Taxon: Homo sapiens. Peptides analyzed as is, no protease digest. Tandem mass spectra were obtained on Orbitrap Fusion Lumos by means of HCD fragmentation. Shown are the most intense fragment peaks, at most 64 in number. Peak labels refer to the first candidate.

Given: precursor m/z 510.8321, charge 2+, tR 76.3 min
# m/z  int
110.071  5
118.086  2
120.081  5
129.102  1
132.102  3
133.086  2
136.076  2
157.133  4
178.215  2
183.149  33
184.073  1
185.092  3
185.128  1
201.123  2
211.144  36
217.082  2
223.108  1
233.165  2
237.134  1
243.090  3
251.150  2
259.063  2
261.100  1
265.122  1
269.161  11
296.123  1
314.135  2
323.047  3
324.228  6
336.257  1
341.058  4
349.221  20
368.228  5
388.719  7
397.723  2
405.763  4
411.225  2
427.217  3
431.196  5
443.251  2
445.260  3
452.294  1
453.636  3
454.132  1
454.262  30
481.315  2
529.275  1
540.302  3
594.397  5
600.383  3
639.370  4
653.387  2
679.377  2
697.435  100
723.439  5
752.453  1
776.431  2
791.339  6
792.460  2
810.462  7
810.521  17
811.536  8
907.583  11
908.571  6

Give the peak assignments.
{"118.086": "y_1", "600.383": "y_5", "697.435": "y_6", "349.221": "y_6++", "810.521": "y_7", "405.763": "y_7++", "211.144": "b_2", "324.228": "b_3", "452.294": "b_8++", "183.149": "a_2"}

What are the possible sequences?
LPLPNLRVV [confident, 99%]
Likely interfering peptide: LPSELIVHI, 2+, precursor 510.81. Ions: y_1 132.102, y_2 269.161, y_3 368.228, b_4 427.217, y_4 481.315, b_5 540.302, y_5 594.397, b_6 653.387, y_6 723.439, b_7 752.453